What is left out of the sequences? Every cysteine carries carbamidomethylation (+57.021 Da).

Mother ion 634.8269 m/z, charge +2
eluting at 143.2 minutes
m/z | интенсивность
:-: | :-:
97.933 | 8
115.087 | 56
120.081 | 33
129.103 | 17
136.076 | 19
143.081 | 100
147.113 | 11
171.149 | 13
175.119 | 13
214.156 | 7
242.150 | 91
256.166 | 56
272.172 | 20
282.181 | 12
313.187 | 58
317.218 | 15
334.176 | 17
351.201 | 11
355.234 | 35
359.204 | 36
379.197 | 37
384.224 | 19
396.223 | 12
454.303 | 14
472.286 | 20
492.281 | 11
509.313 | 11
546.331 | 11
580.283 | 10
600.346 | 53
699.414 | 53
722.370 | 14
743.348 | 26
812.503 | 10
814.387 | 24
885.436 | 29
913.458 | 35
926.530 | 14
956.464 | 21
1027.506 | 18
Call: (carb)-VVAAYFEEVAK
Conf.: 85%
Mods: carbamylation on the N-terminus | Elemental formula: C59H89N13O18 | Theoretical neutral mass: 1267.6449 Da | Precursor mass error: -4.4 ppm | Matched intensity: 47% | Bond coverage: 7 of 10 | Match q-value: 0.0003 | Protein match: Peptidase M20 dimerisation domain-containing protein (NEMVEDRAFT_v1g183701, A7RZC0) | Protein positions: 464-474 | Taxon: Nematostella vectensis
Identified fragments:
mz,ion
147.113,y1
317.218,y3
722.370,y6
885.436,y7
956.464,y8
1027.506,y9
143.081,b1
242.150,b2
313.187,b3
384.224,b4
129.103,y1-H2O
115.087,a1
214.156,a2
120.081,immonium F
136.076,immonium Y

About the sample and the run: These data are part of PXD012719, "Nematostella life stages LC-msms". Sample from Nematostella vectensis. Digestion of the proteins employed trypsin. Data were collected with HCD fragmentation on Q Exactive.